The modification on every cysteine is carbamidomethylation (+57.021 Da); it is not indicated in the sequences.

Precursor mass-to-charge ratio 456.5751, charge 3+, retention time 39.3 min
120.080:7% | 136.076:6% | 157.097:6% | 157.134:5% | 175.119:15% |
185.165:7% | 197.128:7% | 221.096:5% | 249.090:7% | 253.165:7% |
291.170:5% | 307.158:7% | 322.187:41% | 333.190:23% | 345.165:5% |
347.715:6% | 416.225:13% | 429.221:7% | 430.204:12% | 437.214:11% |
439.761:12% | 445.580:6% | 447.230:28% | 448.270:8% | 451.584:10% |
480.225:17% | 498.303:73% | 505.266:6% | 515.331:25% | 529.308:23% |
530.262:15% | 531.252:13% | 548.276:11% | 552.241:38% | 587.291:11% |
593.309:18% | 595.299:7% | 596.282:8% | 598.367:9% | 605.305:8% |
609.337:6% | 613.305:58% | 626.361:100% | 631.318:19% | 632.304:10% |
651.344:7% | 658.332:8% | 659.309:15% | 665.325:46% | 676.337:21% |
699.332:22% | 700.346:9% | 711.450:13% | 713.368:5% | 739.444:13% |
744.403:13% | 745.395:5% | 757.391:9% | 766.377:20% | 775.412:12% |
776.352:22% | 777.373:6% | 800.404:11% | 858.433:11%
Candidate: HPQLEAVLM(+15.99)GTR, probability 99%
Chemical formula: C58H98N18O18S | Calculated mass: 1366.7027 Da | Precursor error: +0.5 ppm | Intensity explained: 17% | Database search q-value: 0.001 | Measured neutral mass: 1366.703 Da | Order not shown by the fragments: H1-E5, G10-T11
Marked peaks: {"529.308": "y5-CH4SO", "333.190": "y3", "676.337": "b6", "593.309": "y5", "480.225": "y4", "175.119": "y1", "416.225": "y4-CH4SO", "775.412": "b7", "587.291": "b5-H2O", "605.305": "b5", "658.332": "b6-H2O", "345.165": "b3-H2O"}

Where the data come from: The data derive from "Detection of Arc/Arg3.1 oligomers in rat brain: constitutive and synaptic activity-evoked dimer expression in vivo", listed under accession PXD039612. This sample is of Rattus norvegicus origin. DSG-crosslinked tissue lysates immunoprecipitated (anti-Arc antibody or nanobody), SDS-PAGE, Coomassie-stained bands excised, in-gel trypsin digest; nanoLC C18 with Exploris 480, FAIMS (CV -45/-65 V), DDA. Proteins were subjected to digestion with trypsin. Which instrument and fragmentation? Orbitrap Exploris 480 and HCD.